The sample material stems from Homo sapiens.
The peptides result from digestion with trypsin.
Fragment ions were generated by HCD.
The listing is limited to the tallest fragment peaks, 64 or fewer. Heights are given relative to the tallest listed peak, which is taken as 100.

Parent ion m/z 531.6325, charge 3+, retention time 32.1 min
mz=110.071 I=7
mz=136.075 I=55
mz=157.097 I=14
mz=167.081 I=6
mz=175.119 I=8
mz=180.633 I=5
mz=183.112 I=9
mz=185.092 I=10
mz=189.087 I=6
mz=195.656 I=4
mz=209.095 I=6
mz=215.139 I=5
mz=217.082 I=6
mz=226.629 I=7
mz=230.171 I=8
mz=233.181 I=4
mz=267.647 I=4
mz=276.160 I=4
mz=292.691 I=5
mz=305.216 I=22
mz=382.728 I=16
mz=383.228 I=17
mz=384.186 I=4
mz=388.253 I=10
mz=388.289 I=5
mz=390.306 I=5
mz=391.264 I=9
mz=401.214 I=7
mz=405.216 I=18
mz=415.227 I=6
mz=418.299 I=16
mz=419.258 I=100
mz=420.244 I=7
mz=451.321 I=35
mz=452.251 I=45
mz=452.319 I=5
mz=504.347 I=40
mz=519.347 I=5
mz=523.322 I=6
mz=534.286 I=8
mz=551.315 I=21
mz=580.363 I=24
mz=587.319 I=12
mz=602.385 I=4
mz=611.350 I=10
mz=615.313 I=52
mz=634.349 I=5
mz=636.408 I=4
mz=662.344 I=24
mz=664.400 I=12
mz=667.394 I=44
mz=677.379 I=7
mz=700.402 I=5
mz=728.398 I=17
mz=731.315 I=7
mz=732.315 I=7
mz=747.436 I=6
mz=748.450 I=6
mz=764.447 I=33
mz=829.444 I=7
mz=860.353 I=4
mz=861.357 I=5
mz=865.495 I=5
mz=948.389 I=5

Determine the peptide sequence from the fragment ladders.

Given a precursor m/z of 531.6325 and a charge of 3+, the neutral mass equals 1591.876 Da.

With water plus a proton (19.018) as the starting point, the y ladder from the C-terminus reads:
y1 451.321: +432.303 = K(+304.21)
y2 580.363: +129.042 = E
y3 667.394: +87.031 = S
y4 764.447: +97.053 = P
y5 865.495: +101.048 = T
Last y ion to MH+: 727.39 = a gap, not read here

b series, reading in from the N-terminus, initial value a proton (1.007):
b1 452.251: +451.244 = M(+15.99) with the terminal +304.21
b2 615.313: +163.062 = Y
b3 728.398: +113.085 = L/I
b4 829.444: +101.046 = T

Result: (+304.21)-M(+15.99)YLTPSEK(+304.21), 1591.878 Da (calculated). Telling L from I takes more than these masses.

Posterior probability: 0.99
Ion assignments: 451.32 = y1 | 580.36 = y2 | 667.39 = y3 | 764.45 = y4 | 382.73 = y4++ | 865.50 = y5 | 452.25 = b1 | 615.31 = b2 | 728.40 = b3 | 829.44 = b4 | 551.32 = b2-CH4SO | 664.40 = b3-CH4SO | 587.32 = a2 | 700.40 = a3 | 136.08 = imm. Y | 305.22 = intact tag